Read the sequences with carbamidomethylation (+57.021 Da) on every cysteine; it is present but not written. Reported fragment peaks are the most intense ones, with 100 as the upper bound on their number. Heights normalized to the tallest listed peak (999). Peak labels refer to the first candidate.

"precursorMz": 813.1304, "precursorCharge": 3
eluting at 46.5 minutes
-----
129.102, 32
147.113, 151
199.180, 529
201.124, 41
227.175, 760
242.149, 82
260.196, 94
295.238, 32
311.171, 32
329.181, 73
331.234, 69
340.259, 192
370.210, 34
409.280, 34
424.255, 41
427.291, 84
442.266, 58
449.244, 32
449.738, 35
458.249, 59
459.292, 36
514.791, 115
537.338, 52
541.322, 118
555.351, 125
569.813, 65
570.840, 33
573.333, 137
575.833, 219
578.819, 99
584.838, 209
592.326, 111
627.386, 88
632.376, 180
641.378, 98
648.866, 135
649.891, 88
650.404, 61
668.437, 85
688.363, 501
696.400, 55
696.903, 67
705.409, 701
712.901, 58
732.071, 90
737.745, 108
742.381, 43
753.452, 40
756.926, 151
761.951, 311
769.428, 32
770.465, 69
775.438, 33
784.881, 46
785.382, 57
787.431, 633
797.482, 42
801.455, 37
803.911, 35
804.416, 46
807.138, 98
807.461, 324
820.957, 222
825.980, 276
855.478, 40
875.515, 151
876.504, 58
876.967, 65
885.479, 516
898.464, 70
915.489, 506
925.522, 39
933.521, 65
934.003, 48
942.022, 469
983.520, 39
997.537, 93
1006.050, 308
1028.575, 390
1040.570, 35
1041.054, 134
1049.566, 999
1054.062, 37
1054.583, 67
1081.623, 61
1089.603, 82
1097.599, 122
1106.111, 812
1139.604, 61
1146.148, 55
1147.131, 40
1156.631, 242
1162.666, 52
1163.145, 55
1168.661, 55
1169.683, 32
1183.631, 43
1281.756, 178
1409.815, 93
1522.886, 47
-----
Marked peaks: 147.11: y1 +K, 260.20: y2 +L, 331.23: y3 +A, 459.29: y4 +Q, 573.33: y5 +N, 688.36: y6 +D, 787.43: y7 +V, 915.49: y8 +Q, 458.25: y8++, 1028.58: y9 +L, 514.79: y9++, 1156.63: y10 +Q, 578.82: y10++, 756.93: y13++ +RSL, 820.96: y14++ +Q, 885.48: y15++ +E, 942.02: y16++ +L, 1006.05: y17++ +Q, 1049.57: y18++ +S, 1106.11: y19++ +L, 737.75: y19+++, 775.44: y20+++ +L, 227.18: b2 +LL, 340.26: b3 +L, 427.29: b4 +S, 555.35: b5 +Q, 668.44: b6 +L, 797.48: b7 +E, 541.32: b9++ +QR, 1168.66: b10 +S, 584.84: b10++, 1281.76: b11 +L, 641.38: b11++, 1409.82: b12 +Q, 705.41: b12++, 1522.89: b13 +L, 761.95: b13++, 825.98: b14++ +Q, 875.52: b15++ +V, 1089.60: b19++, 1146.15: b20++ +L, 129.10: y1-H2O, 442.27: y4-NH3, 898.46: y8-NH3, 449.24: y8-H2O++, 449.74: y8-NH3++, 1139.60: y10-NH3, 569.81: y10-H2O++, 876.97: y15-NH3++, 997.54: y17-NH3++, 1040.57: y18-H2O++, 1041.05: y18-NH3++, 1097.60: y19-NH3++, 409.28: b4-H2O, 537.34: b5-H2O, 575.83: b10-H2O++, 632.38: b11-H2O++, 696.40: b12-H2O++, 199.18: a2, 807.46: parent-NH3+++, 201.12: internal LS, 242.15: internal QL, 311.17: internal LSQ-H2O, 329.18: internal LSQ, 370.21: internal QLQ, 696.90: b12-H2O++ iso1
Top hit: LLLSQLEQRSLQLQVDNQALK
Conf.: 0.99
PTMs: none
Calculated mass: 2436.3700 Da
Residues the ladder does not order: none

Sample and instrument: The sample: run type: standard. The method of fragmentation was HCD. No biological sample was used; the peptides were synthesised.